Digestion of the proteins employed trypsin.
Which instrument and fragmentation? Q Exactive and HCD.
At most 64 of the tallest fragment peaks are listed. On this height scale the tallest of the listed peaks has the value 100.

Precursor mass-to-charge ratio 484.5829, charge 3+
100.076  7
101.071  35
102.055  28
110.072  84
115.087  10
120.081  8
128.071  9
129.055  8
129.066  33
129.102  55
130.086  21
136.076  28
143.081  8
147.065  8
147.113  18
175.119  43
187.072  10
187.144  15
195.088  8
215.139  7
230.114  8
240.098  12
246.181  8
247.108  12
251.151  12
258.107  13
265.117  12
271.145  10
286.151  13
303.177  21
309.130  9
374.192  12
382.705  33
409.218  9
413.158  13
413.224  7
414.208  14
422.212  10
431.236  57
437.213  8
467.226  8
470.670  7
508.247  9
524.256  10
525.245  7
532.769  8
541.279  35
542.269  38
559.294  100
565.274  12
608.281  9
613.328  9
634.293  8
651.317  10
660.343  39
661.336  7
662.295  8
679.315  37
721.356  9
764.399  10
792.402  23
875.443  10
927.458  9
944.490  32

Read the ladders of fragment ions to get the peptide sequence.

The precursor m/z of 484.5829 at charge 3+ translates to a neutral mass of 1450.727 Da.

Reading the y ions from the C-terminus, with water plus a proton (19.018) as the start:
y1 175.119: +156.101 = R
y2 303.177: +128.058 = Q
y3 431.236: +128.059 = Q
y4 559.294: +128.058 = Q
y5 660.343: +101.049 = T
y? 944.490: +284.147 = a gap that fits F + H, or Q + R (order open)
Gap between the last y ion and the whole peptide (MH+): 507.24 = residues not identified by this step

b series, read from the N-terminus, starting from a proton (1.007):
b? 129.066: +128.059 = a gap that fits Q, or A + G (order open)
b? 258.107: +129.041 = E
b? 508.247: +250.140 = a gap that fits H + L/I (order open)
b? 565.274: +57.027 = G
b? 679.315: +114.041 = N
b? 792.402: +113.087 = L/I

Combined: (128.059 Da)E(250.140 Da)GNLTQQQR. These steps give only the mass of each gap. L stands for leucine or isoleucine, which have the same mass.

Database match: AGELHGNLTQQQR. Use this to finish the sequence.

128.059 = AG (calculated 128.059)
250.140 = LH (calculated 250.143)
Whole peptide: calculated 1450.728 Da, measured 1450.727.

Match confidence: 0.99
What each peak is: 175.119: y_1; 303.177: y_2; 431.236: y_3; 559.294: y_4; 660.343: y_5; 944.490: y_8; 541.279: y_9++; 129.066: b_2; 258.107: b_3; 508.247: b_5; 565.274: b_6; 679.315: b_7; 792.402: b_8; 286.151: y_2-NH3; 413.224: y_3-H2O; 414.208: y_3-NH3; 542.269: y_4-NH3; 927.458: y_8-NH3; 532.769: y_9-NH3++; 240.098: b_3-H2O; 662.295: b_7-NH3; 875.443: b_9-H2O; 101.071: a_2; 230.114: a_3; 651.317: a_7; 764.399: a_8; 187.072: internal GE; 187.144: internal LT-CO; 195.088: internal HG; 215.139: internal LT; 251.151: internal LH; 309.130: internal HGN; 422.212: internal LHGN; 437.213: internal GELH; 102.055: immonium E; 110.072: immonium H